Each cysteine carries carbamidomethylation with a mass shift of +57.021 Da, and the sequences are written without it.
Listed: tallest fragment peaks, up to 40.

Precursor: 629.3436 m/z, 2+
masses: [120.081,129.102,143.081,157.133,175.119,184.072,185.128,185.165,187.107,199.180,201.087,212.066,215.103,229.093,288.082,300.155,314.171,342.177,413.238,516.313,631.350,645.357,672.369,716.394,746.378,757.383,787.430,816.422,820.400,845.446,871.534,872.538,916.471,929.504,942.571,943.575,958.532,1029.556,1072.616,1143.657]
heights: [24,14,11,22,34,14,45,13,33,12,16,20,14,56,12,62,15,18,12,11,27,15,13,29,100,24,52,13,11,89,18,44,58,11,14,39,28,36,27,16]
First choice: ADILVN[+0.9840]NAGITR
ID confidence: 85%
Mods: deamidation on N6 | Molecular formula: C53H92N16O19 | Monoisotopic mass: 1256.6725 Da | Intensity explained: 31% | Backbone bonds with an ion: 5 of 11 | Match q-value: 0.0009 | Organism: Mycobacterium tuberculosis | Precursor neutral mass: 1256.673 Da | Residues the ladder does not order: A1-I3, N7-T11
Fragment annotation: 175.119 = y1, 300.155 = b3, 413.238 = b4, 631.350 = y6, 746.378 = y7, 845.446 = y8, 958.532 = y9

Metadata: The study's record names Homo sapiens and Mycobacterium tuberculosis H37Rv. The sample: material: exhaled breath condensate; extract: total protein, trypsin digest. Digest: trypsin. Instrument of acquisition: Q Exactive HF-X.